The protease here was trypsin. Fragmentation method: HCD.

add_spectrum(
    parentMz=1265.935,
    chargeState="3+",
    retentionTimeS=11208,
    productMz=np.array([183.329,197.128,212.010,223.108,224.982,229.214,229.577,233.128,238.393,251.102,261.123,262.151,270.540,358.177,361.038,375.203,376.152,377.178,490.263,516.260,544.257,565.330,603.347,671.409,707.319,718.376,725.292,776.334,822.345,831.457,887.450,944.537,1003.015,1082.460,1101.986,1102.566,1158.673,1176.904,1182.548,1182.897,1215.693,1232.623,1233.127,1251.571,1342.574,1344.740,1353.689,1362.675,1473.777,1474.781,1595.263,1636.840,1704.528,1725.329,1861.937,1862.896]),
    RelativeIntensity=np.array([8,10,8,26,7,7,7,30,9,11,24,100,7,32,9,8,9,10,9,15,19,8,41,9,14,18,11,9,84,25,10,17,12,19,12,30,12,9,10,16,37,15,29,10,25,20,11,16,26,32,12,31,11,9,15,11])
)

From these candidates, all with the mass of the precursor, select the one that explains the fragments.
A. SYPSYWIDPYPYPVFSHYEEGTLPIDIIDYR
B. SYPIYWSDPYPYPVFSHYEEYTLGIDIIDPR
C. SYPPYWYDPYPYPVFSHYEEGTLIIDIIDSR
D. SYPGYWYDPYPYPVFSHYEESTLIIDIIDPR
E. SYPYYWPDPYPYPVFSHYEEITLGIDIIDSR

C = SYPPYWYDPYPYPVFSHYEEGTLIIDIIDSR.

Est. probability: 99%
Marked peaks: 262.15 is y2; 822.35 is PPYWYD internal; 603.35 is y5; 1215.69 is y11; 1474.78 is y13 13C; 358.18 is YPP internal; 1636.84 is y14; 1102.57 is y19²⁺; 233.13 is YP-CO internal; 1233.13 is y21²⁺ 13C; 1473.78 is y13; 223.11 is a2; 831.46 is y7; 261.12 is YP internal; 1344.74 is y12; 544.26 is PPYW internal; 718.38 is y6; 944.54 is y8; 1362.68 is y23²⁺; 1232.62 is y21²⁺; 707.32 is PPYWY internal; 1158.67 is y10; 725.29 is PYWYD internal; 251.10 is b2; 887.45 is y15²⁺; 377.18 is y3; 197.13 is PV internal; 376.15 is YDP internal; 776.33 is b6-H2O; 490.26 is y4